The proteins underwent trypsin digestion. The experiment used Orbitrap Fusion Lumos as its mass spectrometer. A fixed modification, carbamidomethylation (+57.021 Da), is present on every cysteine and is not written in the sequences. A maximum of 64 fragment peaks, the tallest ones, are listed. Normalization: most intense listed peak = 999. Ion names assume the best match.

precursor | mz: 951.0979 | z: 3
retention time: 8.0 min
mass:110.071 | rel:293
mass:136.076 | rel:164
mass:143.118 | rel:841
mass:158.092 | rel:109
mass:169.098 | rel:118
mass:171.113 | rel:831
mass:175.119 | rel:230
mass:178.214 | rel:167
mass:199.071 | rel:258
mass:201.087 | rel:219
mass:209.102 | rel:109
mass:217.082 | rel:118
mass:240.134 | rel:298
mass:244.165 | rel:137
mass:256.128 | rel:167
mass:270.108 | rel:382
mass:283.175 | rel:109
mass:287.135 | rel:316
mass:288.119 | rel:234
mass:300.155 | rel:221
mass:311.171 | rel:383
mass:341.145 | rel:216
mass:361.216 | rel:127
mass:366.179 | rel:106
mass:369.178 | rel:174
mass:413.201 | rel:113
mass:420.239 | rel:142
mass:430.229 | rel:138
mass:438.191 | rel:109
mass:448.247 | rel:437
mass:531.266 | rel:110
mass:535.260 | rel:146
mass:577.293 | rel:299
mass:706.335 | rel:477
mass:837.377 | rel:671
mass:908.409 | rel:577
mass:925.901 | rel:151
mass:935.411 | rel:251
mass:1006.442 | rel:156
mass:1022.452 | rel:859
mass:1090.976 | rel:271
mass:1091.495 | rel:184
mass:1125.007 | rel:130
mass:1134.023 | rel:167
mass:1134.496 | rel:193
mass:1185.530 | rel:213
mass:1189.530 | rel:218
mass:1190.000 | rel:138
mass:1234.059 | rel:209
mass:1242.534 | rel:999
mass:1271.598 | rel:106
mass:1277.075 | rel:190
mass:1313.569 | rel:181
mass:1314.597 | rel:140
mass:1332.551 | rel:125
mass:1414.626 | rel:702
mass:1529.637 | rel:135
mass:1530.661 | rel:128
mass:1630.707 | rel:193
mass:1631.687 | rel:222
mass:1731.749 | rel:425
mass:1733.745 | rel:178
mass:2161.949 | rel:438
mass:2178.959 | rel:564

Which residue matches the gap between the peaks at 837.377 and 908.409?
The gap equals 71.032 and corresponds to alanine (A), which has a residue mass of 71.037.

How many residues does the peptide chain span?
It has 28 residues.

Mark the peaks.
m/z 175.12: y_1
m/z 361.22: y_3
m/z 448.25: y_4
m/z 577.29: y_5
m/z 706.34: y_6
m/z 837.38: y_7
m/z 908.41: y_8
m/z 1022.45: y_9
m/z 1185.53: y_10
m/z 1242.53: y_11
m/z 1313.57: y_12
m/z 1414.63: y_13
m/z 1529.64: y_14
m/z 1630.71: y_15
m/z 1731.75: y_16
m/z 2178.96: y_21
m/z 171.11: b_2
m/z 300.16: b_3
m/z 158.09: y_1-NH3
m/z 925.90: y_17-H2O^2+
m/z 2161.95: y_21-NH3
m/z 1125.01: y_22-NH3^2+
m/z 1332.55: y_26-NH3^2+
m/z 369.18: b_4-H2O
m/z 143.12: a_2
m/z 169.10: PA internal
m/z 199.07: ES-H2O internal
m/z 201.09: AE internal
m/z 209.10: AH internal
m/z 217.08: ES internal
m/z 240.13: PAA internal
m/z 256.13: SPA internal
m/z 270.11: AES-H2O internal
m/z 287.14: SAQ internal
m/z 288.12: AES internal
m/z 311.17: PAAA internal
m/z 110.07: imm. H
m/z 136.08: imm. Y

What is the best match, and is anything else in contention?
VAESAQSPAAAHTTDTAGYNAMEESVSR
How sure: almost certain, 99%
Not ruled out: none

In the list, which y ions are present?
y1, y3, y4, y5, y6, y7, y8, y9, y10, y11, y12, y13, y14, y15, y16 and y21.